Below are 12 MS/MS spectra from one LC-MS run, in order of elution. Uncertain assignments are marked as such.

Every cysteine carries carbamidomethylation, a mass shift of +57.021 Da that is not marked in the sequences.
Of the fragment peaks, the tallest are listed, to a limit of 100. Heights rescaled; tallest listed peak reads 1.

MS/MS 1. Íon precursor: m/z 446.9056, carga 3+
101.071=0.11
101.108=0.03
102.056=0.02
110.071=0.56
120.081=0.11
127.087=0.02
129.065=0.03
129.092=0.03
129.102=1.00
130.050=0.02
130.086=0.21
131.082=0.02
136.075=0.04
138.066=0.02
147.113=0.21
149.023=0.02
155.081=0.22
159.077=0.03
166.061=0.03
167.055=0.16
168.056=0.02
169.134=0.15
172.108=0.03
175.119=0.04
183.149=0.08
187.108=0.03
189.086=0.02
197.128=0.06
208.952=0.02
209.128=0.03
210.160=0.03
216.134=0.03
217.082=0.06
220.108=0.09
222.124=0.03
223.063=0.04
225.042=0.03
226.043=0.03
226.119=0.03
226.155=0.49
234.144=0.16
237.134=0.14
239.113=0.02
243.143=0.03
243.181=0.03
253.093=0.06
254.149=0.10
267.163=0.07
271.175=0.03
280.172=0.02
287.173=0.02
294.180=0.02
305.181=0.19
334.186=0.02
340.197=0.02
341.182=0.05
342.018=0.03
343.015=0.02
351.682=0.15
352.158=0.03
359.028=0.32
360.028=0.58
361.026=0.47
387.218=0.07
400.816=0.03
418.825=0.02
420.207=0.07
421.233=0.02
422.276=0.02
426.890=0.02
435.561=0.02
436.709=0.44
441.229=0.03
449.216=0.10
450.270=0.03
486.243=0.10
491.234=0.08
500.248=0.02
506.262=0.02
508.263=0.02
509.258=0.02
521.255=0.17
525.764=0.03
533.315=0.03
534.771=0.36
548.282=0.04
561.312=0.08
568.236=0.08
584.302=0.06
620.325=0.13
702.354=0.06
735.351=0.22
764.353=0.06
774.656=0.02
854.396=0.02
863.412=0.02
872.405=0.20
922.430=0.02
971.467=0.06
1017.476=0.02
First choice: [Carbamyl]-KVPVHDVTDASK
Estimated confidence: confident, 99%
Runners-up: nothing close
Fragment ions: 147.113: y1, 234.144: y2, 305.181: y3, 420.207: y4, 521.255: y5, 620.325: y6, 735.351: y7, 872.405: y8, 436.709: y8^2, 971.467: y9, 486.243: y9^2, 534.771: y10^2, 584.302: y11^2, 172.108: b1, 271.175: b2, 129.102: y1-H2O, 130.086: y1-NH3, 216.134: y2-H2O, 287.173: y3-H2O, 854.396: y8-H2O, 525.764: y10-H2O^2, 254.149: b2-NH3, 127.087: b2-H2O^2, 450.270: b4-NH3, 702.354: b6-NH3, 351.682: b6-NH3^2, 509.258: b9-NH3^2, 243.181: a2, 441.229: prec-NH3^3, 334.186: int PVH, 352.158: int VHD, 449.216: int PVHD, 548.282: int PVHDV, 101.108: imm(K), 110.071: imm(H)

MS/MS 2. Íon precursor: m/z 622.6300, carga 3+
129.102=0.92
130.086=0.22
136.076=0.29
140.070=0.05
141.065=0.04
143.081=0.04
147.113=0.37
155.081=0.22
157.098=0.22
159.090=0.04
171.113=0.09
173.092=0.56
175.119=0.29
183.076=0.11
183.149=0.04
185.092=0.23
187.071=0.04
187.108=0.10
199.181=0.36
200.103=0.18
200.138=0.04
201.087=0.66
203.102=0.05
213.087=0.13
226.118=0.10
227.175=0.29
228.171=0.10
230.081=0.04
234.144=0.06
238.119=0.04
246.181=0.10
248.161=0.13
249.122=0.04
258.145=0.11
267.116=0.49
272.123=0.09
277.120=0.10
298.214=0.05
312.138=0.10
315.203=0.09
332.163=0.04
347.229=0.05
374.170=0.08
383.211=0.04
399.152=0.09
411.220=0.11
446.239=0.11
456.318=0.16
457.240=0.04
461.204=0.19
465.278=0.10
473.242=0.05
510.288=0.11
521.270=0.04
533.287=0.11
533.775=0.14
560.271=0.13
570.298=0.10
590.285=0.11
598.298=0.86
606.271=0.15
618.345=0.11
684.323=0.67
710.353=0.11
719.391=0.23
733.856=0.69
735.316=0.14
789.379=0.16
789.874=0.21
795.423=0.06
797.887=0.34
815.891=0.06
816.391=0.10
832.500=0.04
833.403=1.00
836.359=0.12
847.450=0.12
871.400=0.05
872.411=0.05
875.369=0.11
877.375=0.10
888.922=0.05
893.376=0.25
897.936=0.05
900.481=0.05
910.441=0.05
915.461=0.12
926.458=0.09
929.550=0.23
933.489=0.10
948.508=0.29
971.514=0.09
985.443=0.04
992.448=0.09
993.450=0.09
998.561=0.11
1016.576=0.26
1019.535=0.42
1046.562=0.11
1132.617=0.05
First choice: AEAQVGDERDYVCVVR
Estimated confidence: confident, 99%
Runners-up: nothing close
Fragment ions: 175.119: y1, 533.287: y4, 795.423: y6, 910.441: y7, 533.775: y8^2, 598.298: y9^2, 684.323: y11^2, 733.856: y12^2, 797.887: y13^2, 833.403: y14^2, 201.087: b2, 272.123: b3, 789.379: y13-NH3^2, 888.922: y15-H2O^2, 183.076: b2-H2O, 173.092: a2, 136.076: imm(Y), 789.874: y13-NH3^2 isotope

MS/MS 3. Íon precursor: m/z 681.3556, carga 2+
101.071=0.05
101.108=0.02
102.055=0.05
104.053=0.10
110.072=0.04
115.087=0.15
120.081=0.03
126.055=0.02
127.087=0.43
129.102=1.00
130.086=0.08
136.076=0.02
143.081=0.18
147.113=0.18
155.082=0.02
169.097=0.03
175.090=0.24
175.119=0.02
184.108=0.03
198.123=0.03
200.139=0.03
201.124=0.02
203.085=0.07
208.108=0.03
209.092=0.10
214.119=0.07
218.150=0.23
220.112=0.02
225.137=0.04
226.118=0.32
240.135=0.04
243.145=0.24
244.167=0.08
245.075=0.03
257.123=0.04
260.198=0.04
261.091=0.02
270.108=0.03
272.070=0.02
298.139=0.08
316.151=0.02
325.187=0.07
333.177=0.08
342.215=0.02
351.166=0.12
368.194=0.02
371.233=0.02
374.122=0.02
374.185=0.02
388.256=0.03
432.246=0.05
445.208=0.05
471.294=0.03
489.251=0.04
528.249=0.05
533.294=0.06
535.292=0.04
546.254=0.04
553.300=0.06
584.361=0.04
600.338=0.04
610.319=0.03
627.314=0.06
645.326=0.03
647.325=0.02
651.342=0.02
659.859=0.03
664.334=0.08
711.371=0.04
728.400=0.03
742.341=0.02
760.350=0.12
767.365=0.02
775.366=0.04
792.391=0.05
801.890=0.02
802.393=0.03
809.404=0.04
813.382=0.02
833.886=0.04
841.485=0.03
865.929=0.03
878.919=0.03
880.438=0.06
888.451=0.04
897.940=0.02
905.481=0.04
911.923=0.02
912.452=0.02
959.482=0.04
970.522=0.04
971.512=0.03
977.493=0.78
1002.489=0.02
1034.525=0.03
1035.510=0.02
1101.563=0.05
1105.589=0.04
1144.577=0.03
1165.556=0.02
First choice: [Carbamyl]-VNKPAEFTVDAK
Estimated confidence: confident, 99%
Runners-up: nothing close
Fragment ions: 147.113: y1, 218.150: y2, 333.177: y3, 432.246: y4, 533.294: y5, 809.404: y7, 880.438: y8, 977.493: y9, 489.251: y9^2, 1105.589: y10, 610.319: y11^2, 143.081: b1, 257.123: b2, 129.102: y1-H2O, 130.086: y1-NH3, 200.139: y2-H2O, 201.124: y2-NH3, 316.151: y3-NH3, 959.482: y9-H2O, 368.194: b3-NH3, 912.452: b8-H2O, 115.087: a1, 298.139: int PAE, 445.208: int PAEF, 546.254: int PAEFT, 645.326: int PAEFTV, 101.108: imm(K), 102.055: imm(E), 120.081: imm(F)

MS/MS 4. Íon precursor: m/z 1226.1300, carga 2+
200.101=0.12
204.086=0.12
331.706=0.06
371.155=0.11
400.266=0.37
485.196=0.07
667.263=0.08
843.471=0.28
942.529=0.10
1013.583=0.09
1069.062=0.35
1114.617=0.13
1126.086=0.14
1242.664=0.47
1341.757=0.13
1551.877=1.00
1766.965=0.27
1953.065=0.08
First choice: AQNPSGESQPLVQTAVTNIDRPK via the M+1 peak
Estimated confidence: tentative, 45%
Runners-up: AQ[Deamidated]NPSGESQPLVQTAVTNIDRPK (doubtful, 25%); AQN[Deamidated]PSGESQPLVQTAVTNIDRPK (doubtful, 20%)
Fragment ions, taking the likeliest candidate: 400.266: y3, 843.471: y7, 942.529: y8, 1013.583: y9, 1114.617: y10, 1242.664: y11, 1341.757: y12, 1551.877: y14, 1766.965: y16, 1953.065: y18, 1069.062: y20^2, 1126.086: y21^2, 200.101: b2, 667.263: b7-NH3, 371.155: int PSGE

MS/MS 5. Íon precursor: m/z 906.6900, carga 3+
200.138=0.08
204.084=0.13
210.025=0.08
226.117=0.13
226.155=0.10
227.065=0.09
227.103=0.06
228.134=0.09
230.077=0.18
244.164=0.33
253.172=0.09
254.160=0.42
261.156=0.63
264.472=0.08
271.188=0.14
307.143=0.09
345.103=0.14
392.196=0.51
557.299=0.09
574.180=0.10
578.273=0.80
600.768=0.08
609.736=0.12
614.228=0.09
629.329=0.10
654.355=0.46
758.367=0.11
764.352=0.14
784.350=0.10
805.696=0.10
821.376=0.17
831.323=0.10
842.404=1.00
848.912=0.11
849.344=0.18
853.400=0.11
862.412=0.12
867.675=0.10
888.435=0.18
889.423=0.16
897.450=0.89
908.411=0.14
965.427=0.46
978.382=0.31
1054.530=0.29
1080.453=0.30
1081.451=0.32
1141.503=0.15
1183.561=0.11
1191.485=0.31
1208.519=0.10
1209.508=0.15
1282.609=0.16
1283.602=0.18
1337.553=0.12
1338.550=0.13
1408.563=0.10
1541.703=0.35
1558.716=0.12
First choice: DNDNDKFEGNCAEQDGSGWWMNK via the M+1 peak
Estimated confidence: tentative, 40%
Runners-up: DNDNDKFEGN[Deamidated]CAEQDGSGWWMNK (doubtful, 35%); DNDNDKFEGNCAEQ[Deamidated]DGSGWWMNK (doubtful, 10%)
Fragment ions, taking the likeliest candidate: 261.156: y2, 392.196: y3, 578.273: y4, 764.352: y5, 821.376: y6, 908.411: y7, 965.427: y8, 1080.453: y9, 1208.519: y10, 1337.553: y11, 230.077: b2, 345.103: b3, 574.180: b5, 849.344: b7, 978.382: b8, 1191.485: y10-NH3, 831.323: b7-H2O, 1081.451: y9 isotope, 1338.550: y11 isotope

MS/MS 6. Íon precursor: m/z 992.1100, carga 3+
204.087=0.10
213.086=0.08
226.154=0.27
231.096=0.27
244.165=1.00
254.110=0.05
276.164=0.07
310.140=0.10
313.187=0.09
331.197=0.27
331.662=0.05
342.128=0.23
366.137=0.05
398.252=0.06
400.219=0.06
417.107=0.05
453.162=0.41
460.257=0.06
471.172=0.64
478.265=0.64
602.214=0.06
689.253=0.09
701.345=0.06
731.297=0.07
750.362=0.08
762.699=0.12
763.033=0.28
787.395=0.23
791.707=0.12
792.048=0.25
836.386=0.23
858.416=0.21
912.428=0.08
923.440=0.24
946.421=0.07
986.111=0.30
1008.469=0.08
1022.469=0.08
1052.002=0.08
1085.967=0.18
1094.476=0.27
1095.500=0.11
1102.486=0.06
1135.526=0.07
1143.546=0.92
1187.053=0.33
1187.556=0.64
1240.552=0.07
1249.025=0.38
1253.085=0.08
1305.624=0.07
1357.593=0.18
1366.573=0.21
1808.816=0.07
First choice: [Gln->pyro-Glu]-QETEMSPSKEECPRPMSISPPDFSPK
Estimated confidence: fairly confident, 90%
Runners-up: nothing close
Fragment ions: 244.165: y2, 331.197: y3, 478.265: y4, 787.395: y7, 858.416: y15^2, 1143.546: y20^2, 1187.053: y21^2, 342.128: b3, 471.172: b4, 602.214: b5, 689.253: b6, 1094.476: b19^2, 1249.025: b22^2, 226.154: y2-H2O, 313.187: y3-H2O, 460.257: y4-H2O, 1187.556: y11-H2O, 453.162: b4-H2O, 1085.967: b19-NH3^2, 1357.593: b24-NH3^2, 213.086: a2, 986.111: prec-H2O^3, 231.096: int ET, 310.140: int PPD, 400.219: int SPSK, 731.297: int PSKEEC

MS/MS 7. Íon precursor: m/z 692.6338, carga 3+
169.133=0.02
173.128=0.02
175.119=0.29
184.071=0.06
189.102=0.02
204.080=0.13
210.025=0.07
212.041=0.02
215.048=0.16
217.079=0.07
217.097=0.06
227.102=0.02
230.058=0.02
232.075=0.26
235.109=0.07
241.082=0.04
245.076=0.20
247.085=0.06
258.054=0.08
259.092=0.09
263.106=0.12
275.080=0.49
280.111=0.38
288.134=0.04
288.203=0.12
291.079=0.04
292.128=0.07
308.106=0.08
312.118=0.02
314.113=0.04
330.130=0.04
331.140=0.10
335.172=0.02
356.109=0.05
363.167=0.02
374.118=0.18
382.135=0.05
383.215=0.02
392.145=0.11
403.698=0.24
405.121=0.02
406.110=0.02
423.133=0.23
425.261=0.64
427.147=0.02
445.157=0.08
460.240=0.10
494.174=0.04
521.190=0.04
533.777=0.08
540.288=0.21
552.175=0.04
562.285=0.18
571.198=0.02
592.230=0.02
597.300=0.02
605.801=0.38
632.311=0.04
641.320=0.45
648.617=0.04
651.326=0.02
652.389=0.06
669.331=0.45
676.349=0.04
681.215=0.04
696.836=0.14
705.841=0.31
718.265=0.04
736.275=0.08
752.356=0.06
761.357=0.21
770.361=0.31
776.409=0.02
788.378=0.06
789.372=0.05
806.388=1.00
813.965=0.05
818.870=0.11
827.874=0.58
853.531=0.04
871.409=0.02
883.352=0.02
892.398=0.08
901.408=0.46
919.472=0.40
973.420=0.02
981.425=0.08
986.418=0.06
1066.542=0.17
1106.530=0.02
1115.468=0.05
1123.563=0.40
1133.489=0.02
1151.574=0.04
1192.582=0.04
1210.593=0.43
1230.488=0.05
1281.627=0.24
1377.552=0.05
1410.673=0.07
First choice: [Carbamyl]-ACFDEEASGFIHEDHLR
Estimated confidence: confident, 99%
Runners-up: nothing close
Fragment ions: 175.119: y1, 288.203: y2, 425.261: y3, 540.288: y4, 669.331: y5, 335.172: y5^2, 806.388: y6, 403.698: y6^2, 919.472: y7, 460.240: y7^2, 1066.542: y8, 533.777: y8^2, 1123.563: y9, 562.285: y9^2, 1210.593: y10, 605.801: y10^2, 1281.627: y11, 641.320: y11^2, 1410.673: y12, 705.841: y12^2, 770.361: y13^2, 827.874: y14^2, 901.408: y15^2, 981.425: y16^2, 275.080: b2, 651.326: y5-H2O, 788.378: y6-H2O, 1106.530: y9-NH3, 1192.582: y10-H2O, 632.311: y11-H2O^2, 696.836: y12-H2O^2, 761.357: y13-H2O^2, 818.870: y14-H2O^2, 892.398: y15-H2O^2, 247.085: a2, 241.082: int EE-H2O, 245.076: int DE, 259.092: int EE, 280.111: int CF-CO, 292.128: int SGF, 308.106: int CF, 312.118: int EEA-H2O, 330.130: int EEA, 356.109: int DEE-H2O, 363.167: int ASGF, 374.118: int DEE, 382.135: int HED, 392.145: int FDE, 423.133: int CFD, 445.157: int DEEA, 521.190: int FDEE, 552.175: int CFDE

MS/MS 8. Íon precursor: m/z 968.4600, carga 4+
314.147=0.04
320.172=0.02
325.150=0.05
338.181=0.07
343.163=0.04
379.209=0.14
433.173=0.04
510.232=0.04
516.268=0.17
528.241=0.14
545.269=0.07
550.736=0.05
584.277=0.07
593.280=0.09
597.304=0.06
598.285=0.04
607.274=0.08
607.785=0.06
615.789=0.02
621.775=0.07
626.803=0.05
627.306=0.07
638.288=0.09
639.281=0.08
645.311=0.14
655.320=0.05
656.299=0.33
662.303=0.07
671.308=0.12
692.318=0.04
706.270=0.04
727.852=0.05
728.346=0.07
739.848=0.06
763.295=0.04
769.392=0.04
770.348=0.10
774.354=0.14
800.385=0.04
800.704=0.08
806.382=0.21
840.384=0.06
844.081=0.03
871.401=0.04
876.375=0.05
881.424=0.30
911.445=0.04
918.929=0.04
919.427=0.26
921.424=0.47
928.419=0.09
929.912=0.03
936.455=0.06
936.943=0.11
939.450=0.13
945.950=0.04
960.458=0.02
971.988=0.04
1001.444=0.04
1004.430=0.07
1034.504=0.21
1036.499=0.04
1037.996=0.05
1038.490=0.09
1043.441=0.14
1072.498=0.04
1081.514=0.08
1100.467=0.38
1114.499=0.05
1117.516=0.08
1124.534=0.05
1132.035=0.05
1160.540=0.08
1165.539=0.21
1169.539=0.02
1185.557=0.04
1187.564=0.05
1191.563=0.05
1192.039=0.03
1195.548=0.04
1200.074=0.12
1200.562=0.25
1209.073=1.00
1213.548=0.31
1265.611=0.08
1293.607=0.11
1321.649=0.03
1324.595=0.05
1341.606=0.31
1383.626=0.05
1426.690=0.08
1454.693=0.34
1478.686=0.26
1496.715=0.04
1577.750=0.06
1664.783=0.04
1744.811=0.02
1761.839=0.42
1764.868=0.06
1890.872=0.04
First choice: VTHPGYDTGN[Deamidated]GIQLPGTSGQQPSVGQQMIFEEHGFR
Estimated confidence: confident, 99%
Runners-up: nothing close
Fragment ions: 379.209: y3, 516.268: y4, 645.311: y5, 774.354: y6, 921.424: y7, 1034.504: y8, 1165.539: y9, 1293.607: y10, 1478.686: y12, 739.848: y12^2, 1577.750: y13, 1664.783: y14, 1761.839: y15, 881.424: y15^2, 1037.996: y18^2, 1081.514: y19^2, 1132.035: y20^2, 1160.540: y21^2, 1209.073: y22^2, 806.382: y22^3, 1265.611: y23^2, 844.081: y23^3, 338.181: b3, 655.320: b6, 770.348: b7, 871.401: b8, 928.419: b9, 1043.441: b10, 1100.467: b11, 550.736: b11^2, 1213.548: b12, 607.274: b12^2, 1341.606: b13, 671.308: b13^2, 1454.693: b14, 727.852: b14^2, 627.306: y5-H2O, 1744.811: y15-NH3, 936.455: y16-H2O^2, 936.943: y16-NH3^2, 1072.498: y19-H2O^2, 1200.074: y22-H2O^2, 1200.562: y22-NH3^2, 320.172: b3-H2O, 1195.548: b12-H2O, 1324.595: b13-NH3, 662.303: b13-H2O^2, 918.929: b19-NH3^2, 1185.557: a12, 1426.690: a14, 314.147: int GQQ, 343.163: int GN[Deamidated]GI, 433.173: int PGYD, 528.241: int PGTSGQ, 597.304: int PSVGQQ, 1038.490: y18^2 isotope

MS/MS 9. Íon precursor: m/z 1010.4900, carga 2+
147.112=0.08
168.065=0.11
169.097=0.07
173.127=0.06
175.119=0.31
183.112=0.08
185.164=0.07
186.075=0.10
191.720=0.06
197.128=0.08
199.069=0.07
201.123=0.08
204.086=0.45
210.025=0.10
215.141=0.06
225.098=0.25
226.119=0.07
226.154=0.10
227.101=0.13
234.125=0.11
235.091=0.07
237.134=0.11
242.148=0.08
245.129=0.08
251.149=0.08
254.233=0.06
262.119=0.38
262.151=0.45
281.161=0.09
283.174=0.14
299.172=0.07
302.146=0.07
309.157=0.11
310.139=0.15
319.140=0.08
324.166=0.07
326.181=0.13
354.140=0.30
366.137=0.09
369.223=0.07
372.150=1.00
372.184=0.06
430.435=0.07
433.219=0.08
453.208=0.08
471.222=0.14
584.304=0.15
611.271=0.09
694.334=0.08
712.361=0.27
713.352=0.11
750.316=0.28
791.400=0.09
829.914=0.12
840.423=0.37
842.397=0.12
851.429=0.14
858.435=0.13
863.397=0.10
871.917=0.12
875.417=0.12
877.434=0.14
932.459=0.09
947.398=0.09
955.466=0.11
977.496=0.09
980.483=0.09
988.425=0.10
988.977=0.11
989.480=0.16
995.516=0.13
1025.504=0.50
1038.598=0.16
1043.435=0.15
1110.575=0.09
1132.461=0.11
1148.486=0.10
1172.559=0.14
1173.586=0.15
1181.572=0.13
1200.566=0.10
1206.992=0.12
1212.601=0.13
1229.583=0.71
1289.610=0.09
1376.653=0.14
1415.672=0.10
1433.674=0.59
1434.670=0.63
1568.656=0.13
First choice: NFGPK[Carbamyl]GFGFGQGAGALVHSE
Estimated confidence: tentative, 50%
Runners-up: [Carbamyl]-NFGPKGFGFGQGAGALVHSE (tentative, 50%)
Fragment ions, taking the likeliest candidate: 235.091: y2, 372.150: y3, 471.222: y4, 584.304: y5, 712.361: y7, 840.423: y9, 1025.504: y11, 1172.559: y12, 1229.583: y13, 1376.653: y14, 1433.674: y15, 851.429: y17^2, 262.119: b2, 319.140: b3, 354.140: y3-H2O, 453.208: y4-H2O, 1415.672: y15-H2O, 234.125: a2, 242.148: int GAL, 324.166: int VHS, 326.181: int GPK[Carbamyl], 433.219: int K[Carbamyl]GFG, 1434.670: y15 isotope

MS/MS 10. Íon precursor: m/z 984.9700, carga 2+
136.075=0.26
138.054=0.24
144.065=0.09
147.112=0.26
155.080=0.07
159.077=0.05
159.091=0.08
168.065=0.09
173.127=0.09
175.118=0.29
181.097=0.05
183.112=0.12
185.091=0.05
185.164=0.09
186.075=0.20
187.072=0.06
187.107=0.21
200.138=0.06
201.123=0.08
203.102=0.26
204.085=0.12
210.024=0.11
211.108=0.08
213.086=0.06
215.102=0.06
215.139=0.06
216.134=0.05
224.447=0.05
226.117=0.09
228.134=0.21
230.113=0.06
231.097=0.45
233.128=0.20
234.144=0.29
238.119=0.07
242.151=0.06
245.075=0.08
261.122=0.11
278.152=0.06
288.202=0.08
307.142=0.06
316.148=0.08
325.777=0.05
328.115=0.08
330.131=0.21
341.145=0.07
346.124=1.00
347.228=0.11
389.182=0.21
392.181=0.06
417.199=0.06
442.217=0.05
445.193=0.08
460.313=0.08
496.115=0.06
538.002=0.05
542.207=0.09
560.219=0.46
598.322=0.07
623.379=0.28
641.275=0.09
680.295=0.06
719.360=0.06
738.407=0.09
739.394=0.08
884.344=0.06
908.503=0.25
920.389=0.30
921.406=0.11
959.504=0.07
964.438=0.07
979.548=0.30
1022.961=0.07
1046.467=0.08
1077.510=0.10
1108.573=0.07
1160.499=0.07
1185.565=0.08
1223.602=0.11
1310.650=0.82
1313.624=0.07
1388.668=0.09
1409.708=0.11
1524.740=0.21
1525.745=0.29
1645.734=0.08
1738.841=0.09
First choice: TEDVDVSDEAGLDYLLSK
Estimated confidence: confident, 99%
Runners-up: nothing close
Fragment ions: 147.112: y1, 234.144: y2, 347.228: y3, 460.313: y4, 623.379: y5, 738.407: y6, 908.503: y8, 979.548: y9, 1108.573: y10, 1223.602: y11, 1310.650: y12, 1409.708: y13, 1524.740: y14, 1738.841: y16, 231.097: b2, 346.124: b3, 445.193: b4, 560.219: b5, 216.134: y2-H2O, 213.086: b2-H2O, 328.115: b3-H2O, 542.207: b5-H2O, 641.275: b6-H2O, 203.102: a2, 417.199: a4, 173.127: int LS-CO, 183.112: int LS-H2O, 187.107: int VS, 201.123: int LS, 215.102: int DV, 242.151: int AGL, 245.075: int ED, 330.131: int DVD, 392.181: int LDY, 136.075: imm(Y), 1525.745: y14 isotope

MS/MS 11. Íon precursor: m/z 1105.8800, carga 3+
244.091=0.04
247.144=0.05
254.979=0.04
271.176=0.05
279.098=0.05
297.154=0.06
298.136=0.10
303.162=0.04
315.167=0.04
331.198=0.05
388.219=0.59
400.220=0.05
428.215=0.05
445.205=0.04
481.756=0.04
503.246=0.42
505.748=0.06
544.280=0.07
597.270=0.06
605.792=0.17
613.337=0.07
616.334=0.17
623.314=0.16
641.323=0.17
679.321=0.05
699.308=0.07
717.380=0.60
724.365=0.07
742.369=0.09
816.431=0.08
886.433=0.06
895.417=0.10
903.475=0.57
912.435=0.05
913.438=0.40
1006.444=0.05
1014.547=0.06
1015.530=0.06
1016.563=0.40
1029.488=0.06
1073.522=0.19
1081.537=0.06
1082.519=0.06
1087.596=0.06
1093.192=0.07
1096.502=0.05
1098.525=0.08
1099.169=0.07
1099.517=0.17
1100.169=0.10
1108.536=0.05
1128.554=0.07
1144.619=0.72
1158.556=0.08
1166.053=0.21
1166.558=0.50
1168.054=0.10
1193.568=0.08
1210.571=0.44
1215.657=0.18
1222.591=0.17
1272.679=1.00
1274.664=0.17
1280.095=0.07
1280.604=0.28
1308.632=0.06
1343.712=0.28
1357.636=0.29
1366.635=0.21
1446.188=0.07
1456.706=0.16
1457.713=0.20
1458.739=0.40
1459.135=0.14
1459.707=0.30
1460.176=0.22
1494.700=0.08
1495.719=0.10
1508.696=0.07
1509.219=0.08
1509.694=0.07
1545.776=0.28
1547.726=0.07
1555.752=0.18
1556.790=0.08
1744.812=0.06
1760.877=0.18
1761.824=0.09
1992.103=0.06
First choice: GAGLEGGVTGNPAEFVVNTSN[Deamidated]AGAGALSVTIDGPSK
Estimated confidence: confident, 98%
Runners-up: nothing close
Fragment ions: 331.198: y3, 388.219: y4, 503.246: y5, 616.334: y6, 717.380: y7, 903.475: y9, 1016.563: y10, 1087.596: y11, 1144.619: y12, 1215.657: y13, 1272.679: y14, 1343.712: y15, 1458.739: y16, 1545.776: y17, 1760.877: y19, 1509.219: y32^2, 428.215: b5, 641.323: b8, 742.369: b9, 913.438: b11, 1081.537: b13, 1210.571: b14, 1357.636: b15, 1456.706: b16, 1555.752: b17, 400.220: y8-NH3^2, 1556.790: y33-H2O^2, 623.314: b8-H2O, 724.365: b9-H2O, 895.417: b11-H2O, 244.091: int EGG, 247.144: int FV, 297.154: int VNT-H2O, 315.167: int VNT, 445.205: int PAEF, 544.280: int PAEFV, 1457.713: b16 isotope

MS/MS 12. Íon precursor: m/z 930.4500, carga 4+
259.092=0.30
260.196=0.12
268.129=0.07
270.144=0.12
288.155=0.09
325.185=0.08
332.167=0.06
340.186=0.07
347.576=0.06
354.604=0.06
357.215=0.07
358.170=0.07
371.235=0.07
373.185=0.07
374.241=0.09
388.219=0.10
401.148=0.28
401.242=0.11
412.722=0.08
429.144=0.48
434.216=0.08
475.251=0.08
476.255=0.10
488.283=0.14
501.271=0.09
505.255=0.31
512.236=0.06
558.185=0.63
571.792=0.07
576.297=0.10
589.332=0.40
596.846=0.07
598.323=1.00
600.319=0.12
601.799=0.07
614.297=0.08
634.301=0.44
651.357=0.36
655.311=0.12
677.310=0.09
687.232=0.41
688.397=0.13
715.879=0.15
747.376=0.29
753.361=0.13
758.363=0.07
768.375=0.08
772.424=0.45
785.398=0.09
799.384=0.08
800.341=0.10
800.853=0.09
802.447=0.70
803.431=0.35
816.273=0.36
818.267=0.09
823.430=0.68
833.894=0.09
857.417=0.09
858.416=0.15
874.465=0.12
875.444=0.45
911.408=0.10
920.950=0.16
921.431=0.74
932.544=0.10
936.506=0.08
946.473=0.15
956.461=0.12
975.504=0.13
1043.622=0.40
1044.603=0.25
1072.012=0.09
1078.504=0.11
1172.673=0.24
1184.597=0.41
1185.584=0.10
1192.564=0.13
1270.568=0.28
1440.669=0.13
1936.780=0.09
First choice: [Acetyl]-DLERTEERAELAESKCSELEEELKNVTNNLK
Estimated confidence: fairly confident, 90%
Runners-up: nothing close
Fragment ions: 260.196: y2, 374.241: y3, 488.283: y4, 589.332: y5, 688.397: y6, 802.447: y7, 1043.622: y9, 1172.673: y10, 651.357: y11^2, 715.879: y12^2, 772.424: y13^2, 357.215: y3-NH3

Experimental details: The sample was taken from Homo sapiens. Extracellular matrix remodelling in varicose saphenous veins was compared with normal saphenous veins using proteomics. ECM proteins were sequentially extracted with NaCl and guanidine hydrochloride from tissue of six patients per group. Conditions of this sample: material: saphenous vein tissue; clinical group: varicose vein; extract: 4 M guanidine hydrochloride extract. Fragmentation was carried out by HCD.